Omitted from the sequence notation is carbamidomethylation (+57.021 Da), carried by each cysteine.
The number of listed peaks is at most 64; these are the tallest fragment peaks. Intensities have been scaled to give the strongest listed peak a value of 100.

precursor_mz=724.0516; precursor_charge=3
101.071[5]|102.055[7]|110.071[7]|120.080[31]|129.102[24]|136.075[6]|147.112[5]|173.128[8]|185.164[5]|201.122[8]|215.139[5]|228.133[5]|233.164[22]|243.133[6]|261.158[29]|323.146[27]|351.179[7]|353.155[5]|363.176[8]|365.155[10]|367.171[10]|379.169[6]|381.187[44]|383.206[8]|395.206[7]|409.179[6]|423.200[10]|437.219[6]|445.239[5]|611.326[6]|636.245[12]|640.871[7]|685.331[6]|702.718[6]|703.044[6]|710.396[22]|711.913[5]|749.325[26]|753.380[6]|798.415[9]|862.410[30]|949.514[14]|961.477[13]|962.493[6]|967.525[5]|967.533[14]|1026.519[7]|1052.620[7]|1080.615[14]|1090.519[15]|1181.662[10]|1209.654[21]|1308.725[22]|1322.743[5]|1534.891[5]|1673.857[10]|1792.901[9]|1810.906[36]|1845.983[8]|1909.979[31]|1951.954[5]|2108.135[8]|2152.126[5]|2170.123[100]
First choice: unassigned

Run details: Species in the dataset: Homo sapiens and Mus musculus. The study asks how polyglutamine-expanded huntingtin disrupts translation, leading to ribosome pausing, collisions and eIF5A depletion in Huntington's disease models. Proteomics was done on isolated polysomes, including RNase-digested polysomes, and on detergent-resistant aggregate fractions from HD mouse brain and cultured cells. Polysome or detergent-resistant aggregate proteins precipitated with methanol-chloroform, reduced, alkylated and trypsin digested in urea. Peptides were separated by nanoLC on a C18 EASY-Spray column and analysed by data-dependent MS/MS on a Q Exactive Plus or Orbitrap Elite. The sample: method: HCD, Orbitrap MS/MS peak list (MaxQuant). Enzymatic digestion was performed using trypsin. These are deconvoluted peaks, so an ion of higher charge, the precursor included, can appear at its 1+ m/z.